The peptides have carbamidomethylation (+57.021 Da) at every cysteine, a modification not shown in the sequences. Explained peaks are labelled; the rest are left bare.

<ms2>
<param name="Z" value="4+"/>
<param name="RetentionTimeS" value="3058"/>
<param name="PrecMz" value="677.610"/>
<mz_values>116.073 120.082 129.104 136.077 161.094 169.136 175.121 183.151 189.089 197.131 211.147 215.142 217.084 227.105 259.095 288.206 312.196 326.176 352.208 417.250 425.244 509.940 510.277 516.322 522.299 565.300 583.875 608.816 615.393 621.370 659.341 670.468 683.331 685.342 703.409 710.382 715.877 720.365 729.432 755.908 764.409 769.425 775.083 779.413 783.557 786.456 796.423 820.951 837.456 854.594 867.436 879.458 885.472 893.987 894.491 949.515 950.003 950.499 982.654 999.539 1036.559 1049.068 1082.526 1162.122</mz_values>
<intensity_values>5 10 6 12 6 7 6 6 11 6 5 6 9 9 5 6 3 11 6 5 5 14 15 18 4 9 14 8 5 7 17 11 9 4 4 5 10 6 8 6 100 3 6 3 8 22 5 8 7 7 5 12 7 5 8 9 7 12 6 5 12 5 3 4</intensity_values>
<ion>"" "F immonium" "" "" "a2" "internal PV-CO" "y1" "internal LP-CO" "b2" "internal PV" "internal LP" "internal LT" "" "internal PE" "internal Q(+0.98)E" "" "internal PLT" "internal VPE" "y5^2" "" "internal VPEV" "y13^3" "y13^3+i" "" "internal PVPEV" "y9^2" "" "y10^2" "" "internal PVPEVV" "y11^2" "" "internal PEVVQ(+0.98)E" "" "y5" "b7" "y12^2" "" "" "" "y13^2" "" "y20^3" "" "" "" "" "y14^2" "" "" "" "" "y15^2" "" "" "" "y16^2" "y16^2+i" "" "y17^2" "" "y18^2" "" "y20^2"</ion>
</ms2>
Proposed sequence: STPVPEVVQ(+0.98)ELPLTSPVDDFRQPR, 0.98
Chemical formula: C120H191N31O40
Calculated monoisotopic mass: 2706.3865 Da
Matched intensity: 61%
Stretches of unproven order: S1-T2, P3-V4, P5-E6, P16-D19, F20-P23

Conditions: The sample material stems from Homo sapiens. Proteolysis: trypsin. For these spectra the fragmentation method was HCD.